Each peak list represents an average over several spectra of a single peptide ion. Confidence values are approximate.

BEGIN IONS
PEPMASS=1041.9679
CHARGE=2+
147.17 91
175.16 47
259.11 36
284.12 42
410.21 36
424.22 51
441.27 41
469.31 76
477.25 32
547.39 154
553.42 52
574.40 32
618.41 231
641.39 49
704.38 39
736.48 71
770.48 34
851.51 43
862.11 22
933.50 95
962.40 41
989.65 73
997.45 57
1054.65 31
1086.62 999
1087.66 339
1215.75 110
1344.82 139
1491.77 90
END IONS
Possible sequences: {"ANDGSFM(ox)EEPGSGAVATIGEK": "90%"}
PTMs: oxidation on M7
Elemental formula: C86H135N23O35S
Monoisotopic mass: 2081.9212 Da
Fragment matches:
147.17 → y1
259.11 → y2-NH3
284.12 → b3-NH3
547.39 → y5
574.40 → b6-H2O
618.41 → y6
770.48 → y8-H2O
851.51 → b8-NH3
989.65 → y11
997.45 → b9
1086.62 → y12
1087.66 → y12 iso1
1215.75 → y13
1344.82 → y14
1491.77 → y15

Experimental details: In terms of species, the sample is from Zea mays. Fragment ions were generated by HCD. Fragment masses are of low resolution, good to about 0.5 m/z.